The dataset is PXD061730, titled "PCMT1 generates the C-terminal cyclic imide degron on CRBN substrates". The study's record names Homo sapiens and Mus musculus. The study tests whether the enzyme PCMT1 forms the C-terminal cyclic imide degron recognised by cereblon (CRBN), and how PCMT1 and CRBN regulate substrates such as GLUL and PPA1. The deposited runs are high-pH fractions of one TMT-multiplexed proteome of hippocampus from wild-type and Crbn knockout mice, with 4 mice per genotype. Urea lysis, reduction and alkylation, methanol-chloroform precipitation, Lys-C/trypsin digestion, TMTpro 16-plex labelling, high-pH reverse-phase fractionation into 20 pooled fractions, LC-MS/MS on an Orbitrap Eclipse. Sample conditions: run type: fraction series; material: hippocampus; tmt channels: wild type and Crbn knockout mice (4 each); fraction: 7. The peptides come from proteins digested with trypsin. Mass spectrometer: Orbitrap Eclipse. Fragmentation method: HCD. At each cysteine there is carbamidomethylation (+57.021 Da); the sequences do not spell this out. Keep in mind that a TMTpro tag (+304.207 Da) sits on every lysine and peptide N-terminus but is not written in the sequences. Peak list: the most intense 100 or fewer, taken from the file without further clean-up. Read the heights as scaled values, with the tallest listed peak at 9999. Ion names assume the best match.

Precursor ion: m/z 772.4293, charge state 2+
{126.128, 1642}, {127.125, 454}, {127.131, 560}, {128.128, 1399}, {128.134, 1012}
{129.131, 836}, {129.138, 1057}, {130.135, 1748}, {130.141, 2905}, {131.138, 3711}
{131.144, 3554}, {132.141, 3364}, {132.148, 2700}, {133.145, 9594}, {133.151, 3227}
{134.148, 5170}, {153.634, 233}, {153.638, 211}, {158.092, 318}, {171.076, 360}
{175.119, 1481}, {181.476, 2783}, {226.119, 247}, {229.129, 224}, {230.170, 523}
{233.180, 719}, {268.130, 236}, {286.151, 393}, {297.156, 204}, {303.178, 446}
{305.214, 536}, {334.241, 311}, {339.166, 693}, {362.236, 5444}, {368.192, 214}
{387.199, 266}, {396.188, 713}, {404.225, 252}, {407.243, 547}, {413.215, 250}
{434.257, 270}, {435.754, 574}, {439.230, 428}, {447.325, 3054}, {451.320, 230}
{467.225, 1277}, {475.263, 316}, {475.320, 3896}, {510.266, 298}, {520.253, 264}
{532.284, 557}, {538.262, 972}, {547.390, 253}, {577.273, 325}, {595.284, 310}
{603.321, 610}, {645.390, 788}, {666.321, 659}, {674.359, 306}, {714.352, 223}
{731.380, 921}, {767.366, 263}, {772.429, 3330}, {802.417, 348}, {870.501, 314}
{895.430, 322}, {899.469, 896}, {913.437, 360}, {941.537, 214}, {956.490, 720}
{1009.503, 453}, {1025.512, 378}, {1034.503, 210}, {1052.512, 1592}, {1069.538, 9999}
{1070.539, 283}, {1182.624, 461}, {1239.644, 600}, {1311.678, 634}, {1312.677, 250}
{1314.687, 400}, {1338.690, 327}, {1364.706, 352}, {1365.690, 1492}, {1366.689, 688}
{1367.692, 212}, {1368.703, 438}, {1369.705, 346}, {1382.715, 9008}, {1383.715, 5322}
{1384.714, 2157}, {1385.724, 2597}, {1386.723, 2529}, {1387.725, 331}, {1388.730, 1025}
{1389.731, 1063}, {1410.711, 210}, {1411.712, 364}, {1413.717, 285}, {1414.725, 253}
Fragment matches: 175.12 -> y1 +R; 303.18 -> y3 +GA; 404.23 -> y4 +T; 475.26 -> y5 +A; 532.28 -> y6 +G; 603.32 -> y7 +A; 674.36 -> y8 +A; 731.38 -> y9 +G; 802.42 -> y10 +A; 899.47 -> y11 +P; 956.49 -> y12 +G; 1069.54 -> y13 +P[+15.9949]; 1182.62 -> y14 +I; 362.24 -> b1 +G; 475.32 -> b2 +I; 645.39 -> b4 +P[+15.9949]G; 870.50 -> b7 +PAG; 941.54 -> b8 +A; 158.09 -> y1-NH3; 229.13 -> y2-NH3; 286.15 -> y3-NH3; 387.20 -> y4-NH3; 714.35 -> y9-NH3; 1052.51 -> y13-NH3; 334.24 -> a1; 447.33 -> a2; 772.43 -> precursor²⁺; 171.08 -> internal P[+15.9949]G; 226.12 -> internal GPA; 268.13 -> internal P[+15.9949]GP; 297.16 -> internal PAGA; 339.17 -> internal P[+15.9949]GPA; 368.19 -> internal PAGAA; 396.19 -> internal P[+15.9949]GPAG; 467.23 -> internal P[+15.9949]GPAGA; 305.21 -> cleaved tag; 126.13 -> tag reporter; 127.13 -> tag reporter; 127.13 -> tag reporter; 128.13 -> tag reporter; 128.13 -> tag reporter; 129.13 -> tag reporter; 129.14 -> tag reporter; 130.14 -> tag reporter; 130.14 -> tag reporter; 131.14 -> tag reporter; 131.14 -> tag reporter; 132.14 -> tag reporter; 132.15 -> tag reporter; 133.15 -> tag reporter; 133.15 -> tag reporter; 134.15 -> tag reporter; 1070.54 -> y13 iso1
Likeliest peptide: GIP[+15.9949]GPAGAAGATGAR
Confidence: fairly confident, 90%
Modifications: oxidation on P3
Monoisotopic mass: 1542.8439 Da
Mass error: +0.1 ppm
Explained intensity: 67%
Bonds covered: 13 of 14
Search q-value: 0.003
Protein match: Collagen alpha-2(I) chain (Col1a2, Q01149)
Residues whose order the peaks leave open: G13-A14